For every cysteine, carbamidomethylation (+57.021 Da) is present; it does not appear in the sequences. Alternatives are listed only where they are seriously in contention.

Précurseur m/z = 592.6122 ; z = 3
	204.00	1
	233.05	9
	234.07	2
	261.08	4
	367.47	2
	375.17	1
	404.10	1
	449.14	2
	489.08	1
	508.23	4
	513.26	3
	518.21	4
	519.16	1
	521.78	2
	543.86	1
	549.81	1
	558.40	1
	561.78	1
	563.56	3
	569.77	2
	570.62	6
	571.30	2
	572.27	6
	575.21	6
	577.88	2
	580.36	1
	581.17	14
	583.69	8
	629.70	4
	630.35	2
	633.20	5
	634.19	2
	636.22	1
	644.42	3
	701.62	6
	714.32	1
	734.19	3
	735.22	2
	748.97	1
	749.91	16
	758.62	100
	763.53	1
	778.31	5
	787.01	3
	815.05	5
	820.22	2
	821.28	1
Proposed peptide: FINNFDKYTDNAEGK
Reliability: 99%
Modified residues: none
Theoretical neutral mass: 1774.8162 Da
Precursor mass error: -0.8 ppm
Explained intensity: 58%
Bonds covered: 6 of 14
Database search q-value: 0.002
Protein match: Phosphoenolpyruvate carboxykinase (ATP) (pckA, Q9KNK0)
Residues: 518-532
Organism: Vibrio cholerae
Measured neutral mass: 1774.815 Da
Order not shown by the fragments: F1-I2, D6-T9, N11-E13, G14-K15
Fragment annotation: 758.62 (y13^2); 233.05 (a2); 572.27 (b9^2); 570.62 (y10^2); 633.20 (y6); 518.21 (y5); 261.08 (b2); 629.70 (b10^2); 644.42 (y11^2); 787.01 (b13^2); 634.19 (y6 isotope); 519.16 (y5 isotope)

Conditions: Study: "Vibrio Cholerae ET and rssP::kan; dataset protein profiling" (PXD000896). Species: Vibrio cholerae. The protein sample was treated with trypsin for digestion. MS/MS acquired on LTQ Orbitrap Velos. The fragment scans are low resolution (about ±0.5 m/z).